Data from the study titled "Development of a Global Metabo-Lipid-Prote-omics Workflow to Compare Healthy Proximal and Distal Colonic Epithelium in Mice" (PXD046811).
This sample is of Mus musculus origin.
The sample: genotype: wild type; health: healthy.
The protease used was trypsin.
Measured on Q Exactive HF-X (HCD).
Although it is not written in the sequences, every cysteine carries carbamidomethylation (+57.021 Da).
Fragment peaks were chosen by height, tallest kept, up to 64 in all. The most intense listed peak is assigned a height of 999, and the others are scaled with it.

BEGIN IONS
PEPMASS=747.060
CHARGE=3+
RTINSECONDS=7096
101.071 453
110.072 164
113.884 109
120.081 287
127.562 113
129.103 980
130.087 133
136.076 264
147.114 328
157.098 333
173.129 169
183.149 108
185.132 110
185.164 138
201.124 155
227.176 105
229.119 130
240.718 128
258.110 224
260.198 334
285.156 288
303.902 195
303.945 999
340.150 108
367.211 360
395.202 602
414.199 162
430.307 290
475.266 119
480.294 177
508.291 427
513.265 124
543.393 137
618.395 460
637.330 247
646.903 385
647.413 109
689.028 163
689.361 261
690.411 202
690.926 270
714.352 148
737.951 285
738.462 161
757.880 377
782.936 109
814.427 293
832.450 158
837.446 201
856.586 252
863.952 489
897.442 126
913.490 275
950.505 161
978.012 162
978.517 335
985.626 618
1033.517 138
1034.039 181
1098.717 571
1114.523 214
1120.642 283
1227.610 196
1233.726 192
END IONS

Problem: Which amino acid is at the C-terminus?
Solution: K, that is, lysine.

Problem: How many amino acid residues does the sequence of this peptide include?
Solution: 20 residues.

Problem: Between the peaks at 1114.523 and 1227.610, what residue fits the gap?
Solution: They sit 113.087 apart, and that matches leucine or isoleucine (L/I) (residue mass 113.084).

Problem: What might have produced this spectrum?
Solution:
- GVQEVVLSSILSM(ox)LYEGDRK	confident

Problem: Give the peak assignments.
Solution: {"129.10": "a2", "863.95": "y15(2+)", "101.07": "imm. Q", "757.88": "y13(2+)", "978.52": "y17(2+) iso1", "157.10": "b2", "147.11": "y1", "814.43": "y14(2+)", "285.16": "b3", "913.49": "y16(2+)", "136.08": "imm. Y", "1114.52": "y9", "1227.61": "y10", "414.20": "b4", "978.01": "y17(2+)", "1033.52": "y18-17(2+)", "130.09": "y1-17", "513.27": "b5", "475.27": "y4"}

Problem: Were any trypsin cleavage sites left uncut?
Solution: The count is 1, after R19.

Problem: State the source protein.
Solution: Gasdermin-C2 (Gsdmc2, Q2KHK6), residues 293 to 312.

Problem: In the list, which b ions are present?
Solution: b2, b3, b4 and b5.

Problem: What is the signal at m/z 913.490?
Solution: Ion: y16(2+). m/z: 913.490. Corresponds to the last 16 residues (VVLSSILSMLYEGDRK), charge 2+.